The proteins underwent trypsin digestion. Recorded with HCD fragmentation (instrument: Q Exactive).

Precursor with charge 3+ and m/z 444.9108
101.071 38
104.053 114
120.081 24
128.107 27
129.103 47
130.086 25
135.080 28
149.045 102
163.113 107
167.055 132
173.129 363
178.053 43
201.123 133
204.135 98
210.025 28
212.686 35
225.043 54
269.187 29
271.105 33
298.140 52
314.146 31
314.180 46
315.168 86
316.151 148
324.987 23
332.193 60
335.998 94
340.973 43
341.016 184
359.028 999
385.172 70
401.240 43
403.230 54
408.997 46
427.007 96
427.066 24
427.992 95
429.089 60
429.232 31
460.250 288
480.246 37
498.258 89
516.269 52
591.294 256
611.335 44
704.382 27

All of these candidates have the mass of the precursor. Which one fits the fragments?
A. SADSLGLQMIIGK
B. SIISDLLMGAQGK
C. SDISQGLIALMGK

SIISDLLMGAQGK, listed as B. Matching the b and y ions to the spectrum gives 1 for A, 9 for B and 2 for C.

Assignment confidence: 0.99
Fragment assignments: 101.071 [imm. Q], 104.053 [imm. M], 129.103 [y1-H2O+], 130.086 [y1-NH3+], 173.129 [a2+], 201.123 [b2+], 204.135 [y2+], 298.140 [internal-ISD-H2O], 314.146 [internal-GAQG], 314.180 [y3-H2O+], 315.168 [y3-NH3+], 316.151 [internal-ISD], 332.193 [y3+], 401.240 [b4+], 403.230 [y4+], 429.232 [internal-IISD], 460.250 [y5+], 498.258 [b5-H2O+], 516.269 [b5+], 591.294 [y6+], 611.335 [b6-H2O+], 704.382 [y7+]